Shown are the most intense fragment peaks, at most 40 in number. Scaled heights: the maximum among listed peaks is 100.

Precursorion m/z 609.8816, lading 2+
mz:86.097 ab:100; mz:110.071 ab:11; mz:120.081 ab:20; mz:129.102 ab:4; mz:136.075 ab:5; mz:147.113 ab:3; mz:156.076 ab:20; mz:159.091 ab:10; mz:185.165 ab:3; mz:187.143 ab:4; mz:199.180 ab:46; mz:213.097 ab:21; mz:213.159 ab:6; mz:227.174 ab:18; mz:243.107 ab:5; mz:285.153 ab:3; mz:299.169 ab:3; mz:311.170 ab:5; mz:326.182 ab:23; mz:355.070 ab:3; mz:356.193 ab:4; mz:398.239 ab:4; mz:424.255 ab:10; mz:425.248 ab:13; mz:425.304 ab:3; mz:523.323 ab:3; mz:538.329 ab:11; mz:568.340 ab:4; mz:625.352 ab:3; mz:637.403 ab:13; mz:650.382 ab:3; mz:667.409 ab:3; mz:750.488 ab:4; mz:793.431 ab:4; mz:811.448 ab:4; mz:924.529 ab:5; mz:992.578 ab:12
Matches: {"LLGNAIVIVLGH": 0.99}
Modifications: none
Formula: C57H99N15O14
Monoisotopic mass: 1217.7496 Da
Precursor error: -0.8 ppm
Backbone bonds with an ion: 9 of 11
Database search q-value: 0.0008
Observed mass: 1217.749 Da
Cleavage: one end was not made by the enzyme
Fragment assignments:
- 156.08: y1
- 213.10: y2
- 326.18: y3
- 425.25: y4
- 538.33: y5
- 637.40: y6
- 750.49: y7
- 992.58: y10
- 227.17: b2
- 398.24: b4
- 199.18: a2
- 185.17: internal IV-28
- 213.16: internal IV
- 243.11: internal GNA
- 285.15: internal LGN
- 299.17: internal NAI
- 356.19: internal LGNA
- 86.10: immonium L/I
- 110.07: immonium H

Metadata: Peptides were generated by digestion with trypsin. Source instrument: Q Exactive Plus.